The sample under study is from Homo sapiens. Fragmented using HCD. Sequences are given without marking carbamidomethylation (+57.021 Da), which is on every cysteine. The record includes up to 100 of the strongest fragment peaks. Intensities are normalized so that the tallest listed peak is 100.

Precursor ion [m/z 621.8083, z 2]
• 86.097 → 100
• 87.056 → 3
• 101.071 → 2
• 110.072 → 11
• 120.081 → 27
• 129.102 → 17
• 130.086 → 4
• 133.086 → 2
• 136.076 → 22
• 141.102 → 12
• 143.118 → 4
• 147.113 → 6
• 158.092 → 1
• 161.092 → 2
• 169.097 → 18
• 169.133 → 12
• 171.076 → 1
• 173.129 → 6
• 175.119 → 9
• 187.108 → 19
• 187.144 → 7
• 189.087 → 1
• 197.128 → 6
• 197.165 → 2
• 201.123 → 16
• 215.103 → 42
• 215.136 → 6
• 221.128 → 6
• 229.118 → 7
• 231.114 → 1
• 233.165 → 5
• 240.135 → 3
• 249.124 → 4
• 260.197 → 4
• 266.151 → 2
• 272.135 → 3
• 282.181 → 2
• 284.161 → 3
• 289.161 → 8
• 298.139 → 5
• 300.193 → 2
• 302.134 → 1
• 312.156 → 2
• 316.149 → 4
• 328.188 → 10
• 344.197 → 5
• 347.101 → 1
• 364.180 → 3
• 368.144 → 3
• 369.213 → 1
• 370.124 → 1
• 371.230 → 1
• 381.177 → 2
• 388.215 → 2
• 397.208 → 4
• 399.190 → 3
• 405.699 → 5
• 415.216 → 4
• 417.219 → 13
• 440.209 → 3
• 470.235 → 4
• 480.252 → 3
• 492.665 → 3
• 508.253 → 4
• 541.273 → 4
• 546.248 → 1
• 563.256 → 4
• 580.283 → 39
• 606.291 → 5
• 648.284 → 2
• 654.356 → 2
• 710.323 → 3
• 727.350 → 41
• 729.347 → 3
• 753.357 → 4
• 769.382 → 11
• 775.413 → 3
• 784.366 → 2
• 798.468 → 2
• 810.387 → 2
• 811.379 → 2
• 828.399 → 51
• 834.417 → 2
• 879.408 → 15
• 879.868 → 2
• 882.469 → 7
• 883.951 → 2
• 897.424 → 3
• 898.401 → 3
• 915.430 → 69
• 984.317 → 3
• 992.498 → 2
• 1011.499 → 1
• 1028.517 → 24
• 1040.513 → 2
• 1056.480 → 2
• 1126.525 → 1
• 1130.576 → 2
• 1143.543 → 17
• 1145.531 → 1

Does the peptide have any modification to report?
None to report.

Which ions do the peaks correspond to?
{"175.119": "y1 +R", "289.161": "y2 +N", "417.219": "y3 +Q", "580.283": "y4 +Y", "727.350": "y5 +F", "364.180": "y5^2", "828.399": "y6 +T", "915.430": "y7 +S", "1028.517": "y8 +L", "1143.543": "y9 +D", "215.103": "b2 +VD", "328.188": "b3 +L", "415.216": "b4 +S", "158.092": "y1-NH3", "272.135": "y2-NH3", "563.256": "y4-NH3", "710.323": "y5-NH3", "810.387": "y6-H2O", "811.379": "y6-NH3", "405.699": "y6-H2O^2", "897.424": "y7-H2O", "898.401": "y7-NH3", "1126.525": "y9-NH3", "397.208": "b4-H2O", "187.108": "a2", "300.193": "a3", "161.092": "int. ST-CO", "171.076": "int. ST-H2O", "173.129": "int. LS-CO", "189.087": "int. ST", "201.123": "int. LS", "221.128": "int. TF-CO", "229.118": "int. DL", "231.114": "int. TF-H2O", "249.124": "int. TF", "298.139": "int. DLS-H2O", "316.149": "int. DLS", "86.097": "immonium L/I", "87.056": "immonium N", "101.071": "immonium Q", "120.081": "immonium F", "136.076": "immonium Y"}

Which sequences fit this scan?
- VDLSTFYQNR, 0.99

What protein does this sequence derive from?
Mitochondrial import receptor subunit TOM70 (TOMM70, O94826), residues 150 to 159.

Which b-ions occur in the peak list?
b2, b3 and b4.

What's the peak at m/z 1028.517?
m/z 1028.517 is assigned as y8, that is, the last 8 residues (LSTFYQNR), charge 1+.